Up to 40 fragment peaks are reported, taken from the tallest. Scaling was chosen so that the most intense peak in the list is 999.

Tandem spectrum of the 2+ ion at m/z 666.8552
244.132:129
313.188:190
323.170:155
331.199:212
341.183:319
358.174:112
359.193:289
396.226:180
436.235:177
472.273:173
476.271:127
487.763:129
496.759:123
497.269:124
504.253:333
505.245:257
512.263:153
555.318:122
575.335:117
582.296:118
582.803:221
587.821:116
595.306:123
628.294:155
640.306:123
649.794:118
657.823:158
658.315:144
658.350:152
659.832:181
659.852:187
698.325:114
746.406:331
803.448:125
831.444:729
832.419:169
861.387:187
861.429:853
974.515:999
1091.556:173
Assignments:
- y4, 476.271
- y5, 575.335
- y7, 746.406
- y8, 861.429
- y9, 974.515
- y9(2+), 487.763
- y11(2+), 587.821
- b4, 359.193
- b5, 472.273
- b4-18, 341.183
- a4, 331.199
- precursor-17(2+), 658.350
Best match: GTSIIN[Deamidated]GNVELSK
Conf.: 0.99
Modified residues: deamidation on N6
Chemical formula: C56H97N15O22
Monoisotopic mass: 1331.6933 Da
Matched intensity: 43%
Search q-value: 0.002

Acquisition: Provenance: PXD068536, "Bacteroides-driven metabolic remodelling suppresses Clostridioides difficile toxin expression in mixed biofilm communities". The sample originates from Phocaeicola dorei CL02T00C15. Experimental condition: strain: CL02T00C15; medium: SAB+ broth. For digestion, trypsin was used. Source instrument: timsTOF Pro.